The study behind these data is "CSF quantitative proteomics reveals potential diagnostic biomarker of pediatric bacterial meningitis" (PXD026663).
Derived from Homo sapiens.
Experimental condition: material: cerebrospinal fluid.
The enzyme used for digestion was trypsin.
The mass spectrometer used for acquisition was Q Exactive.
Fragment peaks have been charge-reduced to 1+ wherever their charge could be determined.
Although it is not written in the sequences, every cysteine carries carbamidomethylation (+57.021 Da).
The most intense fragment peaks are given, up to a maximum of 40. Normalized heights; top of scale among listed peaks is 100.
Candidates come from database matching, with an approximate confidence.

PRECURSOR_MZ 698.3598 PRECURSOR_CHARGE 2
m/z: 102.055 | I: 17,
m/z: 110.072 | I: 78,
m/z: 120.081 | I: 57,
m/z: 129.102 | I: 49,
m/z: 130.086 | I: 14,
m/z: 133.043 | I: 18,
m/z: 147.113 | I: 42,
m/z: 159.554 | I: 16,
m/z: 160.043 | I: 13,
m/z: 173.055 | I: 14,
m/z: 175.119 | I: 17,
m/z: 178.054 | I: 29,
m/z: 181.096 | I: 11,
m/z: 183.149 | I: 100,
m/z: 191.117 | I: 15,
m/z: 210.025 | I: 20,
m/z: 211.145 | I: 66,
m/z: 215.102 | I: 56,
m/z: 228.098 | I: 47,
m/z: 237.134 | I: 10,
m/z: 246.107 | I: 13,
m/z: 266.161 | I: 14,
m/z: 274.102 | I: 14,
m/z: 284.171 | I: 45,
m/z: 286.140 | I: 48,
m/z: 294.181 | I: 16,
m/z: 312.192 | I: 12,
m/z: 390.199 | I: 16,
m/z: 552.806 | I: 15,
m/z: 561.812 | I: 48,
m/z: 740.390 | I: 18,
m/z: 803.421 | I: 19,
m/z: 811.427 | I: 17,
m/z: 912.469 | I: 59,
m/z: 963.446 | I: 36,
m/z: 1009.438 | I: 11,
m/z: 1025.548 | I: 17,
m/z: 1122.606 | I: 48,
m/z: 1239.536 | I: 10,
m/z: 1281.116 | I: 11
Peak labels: 147.113 y1 +K; 284.171 y2 +H; 740.390 y6; 811.427 y7 +A; 912.469 y8 +T; 1025.548 y9 +L; 1122.606 y10 +P; 561.812 y10(2+); 173.055 b2 +DG; 274.102 b3 +T; 129.102 y1-H2O; 130.086 y1-NH3; 266.161 y2-H2O; 552.806 y10-H2O(2+); 246.107 a3; 294.181 internal TPL-H2O; 312.192 internal TPL; 102.055 imm(E); 110.072 imm(H)
Putative peptide: DGTPLTAEDIVHK (99%)
Modified residues: none; Elemental formula: C60H98N16O22; Calculated mass: 1394.7042 Da; Mass error: +0.6 ppm; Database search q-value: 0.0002; Protein: Secretogranin-3 (SCG3, Q8WXD2); Protein positions: 142-154; Species: Homo sapiens; Measured neutral mass: 1394.705 Da